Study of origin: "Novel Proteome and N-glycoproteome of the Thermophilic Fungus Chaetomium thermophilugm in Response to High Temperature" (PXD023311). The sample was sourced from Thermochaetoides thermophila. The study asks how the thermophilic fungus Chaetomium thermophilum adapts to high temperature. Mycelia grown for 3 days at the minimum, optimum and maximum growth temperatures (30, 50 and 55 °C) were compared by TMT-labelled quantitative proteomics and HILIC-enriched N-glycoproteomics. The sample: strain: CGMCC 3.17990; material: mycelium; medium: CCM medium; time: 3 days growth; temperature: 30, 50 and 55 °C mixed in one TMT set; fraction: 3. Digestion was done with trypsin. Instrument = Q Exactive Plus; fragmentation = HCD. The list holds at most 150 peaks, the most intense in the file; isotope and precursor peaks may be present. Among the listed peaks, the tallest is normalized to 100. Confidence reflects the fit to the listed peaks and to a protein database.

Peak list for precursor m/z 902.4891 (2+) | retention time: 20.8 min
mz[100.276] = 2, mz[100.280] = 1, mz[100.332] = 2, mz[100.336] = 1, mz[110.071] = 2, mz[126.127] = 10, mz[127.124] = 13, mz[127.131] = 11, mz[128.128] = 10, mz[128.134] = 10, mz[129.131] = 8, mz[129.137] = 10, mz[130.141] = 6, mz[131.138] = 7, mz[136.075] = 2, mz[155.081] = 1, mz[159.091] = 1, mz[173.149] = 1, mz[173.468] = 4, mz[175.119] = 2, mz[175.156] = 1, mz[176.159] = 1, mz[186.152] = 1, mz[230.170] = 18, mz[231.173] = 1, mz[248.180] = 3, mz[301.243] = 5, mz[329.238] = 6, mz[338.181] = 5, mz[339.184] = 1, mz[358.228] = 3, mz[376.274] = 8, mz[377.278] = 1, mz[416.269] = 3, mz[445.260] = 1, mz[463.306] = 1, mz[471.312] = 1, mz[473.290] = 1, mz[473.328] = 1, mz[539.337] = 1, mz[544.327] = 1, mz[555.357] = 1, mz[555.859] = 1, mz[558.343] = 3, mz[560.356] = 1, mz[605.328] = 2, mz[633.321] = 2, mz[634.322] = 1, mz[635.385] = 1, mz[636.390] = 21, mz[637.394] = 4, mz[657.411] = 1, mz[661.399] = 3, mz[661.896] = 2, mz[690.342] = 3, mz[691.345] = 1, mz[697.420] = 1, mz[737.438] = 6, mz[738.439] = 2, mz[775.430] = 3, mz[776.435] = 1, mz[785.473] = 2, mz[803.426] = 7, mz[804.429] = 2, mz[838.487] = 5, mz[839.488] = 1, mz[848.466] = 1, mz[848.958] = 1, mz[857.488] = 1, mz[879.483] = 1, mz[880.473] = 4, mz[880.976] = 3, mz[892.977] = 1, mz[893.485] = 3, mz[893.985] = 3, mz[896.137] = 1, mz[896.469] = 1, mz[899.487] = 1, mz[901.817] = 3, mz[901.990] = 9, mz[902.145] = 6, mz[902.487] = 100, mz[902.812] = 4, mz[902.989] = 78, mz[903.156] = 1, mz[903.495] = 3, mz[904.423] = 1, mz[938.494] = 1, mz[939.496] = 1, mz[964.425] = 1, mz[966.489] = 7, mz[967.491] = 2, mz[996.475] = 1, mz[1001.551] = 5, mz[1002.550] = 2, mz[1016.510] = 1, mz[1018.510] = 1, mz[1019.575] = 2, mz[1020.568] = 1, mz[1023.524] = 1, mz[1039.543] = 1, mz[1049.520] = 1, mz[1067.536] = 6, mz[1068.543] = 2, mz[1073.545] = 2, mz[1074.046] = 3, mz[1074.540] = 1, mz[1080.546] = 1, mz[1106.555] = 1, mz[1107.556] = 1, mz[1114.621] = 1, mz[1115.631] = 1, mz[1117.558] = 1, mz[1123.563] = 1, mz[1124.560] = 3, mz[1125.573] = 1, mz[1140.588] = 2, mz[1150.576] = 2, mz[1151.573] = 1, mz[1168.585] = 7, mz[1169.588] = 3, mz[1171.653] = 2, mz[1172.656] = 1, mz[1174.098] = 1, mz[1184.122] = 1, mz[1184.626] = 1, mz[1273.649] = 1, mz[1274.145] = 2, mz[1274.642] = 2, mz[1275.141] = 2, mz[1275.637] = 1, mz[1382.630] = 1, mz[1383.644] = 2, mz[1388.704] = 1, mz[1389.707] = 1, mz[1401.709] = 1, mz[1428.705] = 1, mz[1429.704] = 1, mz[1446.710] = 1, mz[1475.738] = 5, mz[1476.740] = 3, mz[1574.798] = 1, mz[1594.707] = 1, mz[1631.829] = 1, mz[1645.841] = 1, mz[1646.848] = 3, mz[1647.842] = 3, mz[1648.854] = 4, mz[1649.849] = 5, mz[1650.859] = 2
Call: [TMT6plex]-VSGC[Carbamidomethyl]GLYTTPYK[TMT6plex]
Probability: 99%
Molecular formula: C76[13C]8H132N16[15N]2O23S
Theoretical neutral mass: 1802.9643 Da
Share of listed intensity explained: 75%
Bonds covered: 11 of 11
Protein match: Phosphatase PP2A regulatory subunit A/Splicing factor 3B subunit 1-like HEAT repeat domain-containing protein (CTHT_0026380, G0S6I9)
Position in protein: 145-156
Organism: Chaetomium thermophilum
Precursor neutral mass: 1802.964 Da
Stretches of unproven order: none
Peaks accounted for:
376.274 → y1 +K[TMT6plex]
539.337 → y2 +Y
636.390 → y3 +P
737.438 → y4 +T
838.487 → y5 +T
1001.551 → y6 +Y
1114.621 → y7 +L
1171.653 → y8 +G
1388.704 → y10 +GC[Carbamidomethyl]
1475.738 → y11 +S
329.238 → b1 +[TMT6plex]-V
416.269 → b2 +S
473.290 → b3 +G
633.321 → b4 +C[Carbamidomethyl]
690.342 → b5 +G
803.426 → b6 +L
966.489 → b7 +Y
1067.536 → b8 +T
1168.585 → b9 +T
1428.705 → b11 +PY
1049.520 → b8-H2O
1150.576 → b9-H2O
301.243 → a1
605.328 → a4
775.430 → a6
938.494 → a7
1039.543 → a8
1140.588 → a9
893.485 → precursor-H2O++
902.487 → precursor++
136.075 → immonium Y
230.170 → tag ion
126.127 → reporter
127.124 → reporter
127.131 → reporter
128.128 → reporter
128.134 → reporter
129.131 → reporter
129.137 → reporter
130.141 → reporter
131.138 → reporter
231.173 → tag ion iso1
377.278 → y1 iso1
634.322 → b4 iso1
637.394 → y3 iso1
691.345 → b5 iso1
738.439 → y4 iso1
776.435 → a6 iso1
804.429 → b6 iso1
839.488 → y5 iso1
893.985 → precursor-H2O++ iso1
902.989 → precursor++ iso1
903.495 → precursor++ iso2
939.496 → a7 iso1
967.491 → b7 iso1
1002.550 → y6 iso1
1068.543 → b8 iso1
1115.631 → y7 iso1
1151.573 → b9-H2O iso1
1169.588 → b9 iso1
1172.656 → y8 iso1
1389.707 → y10 iso1
1429.704 → b11 iso1
1476.740 → y11 iso1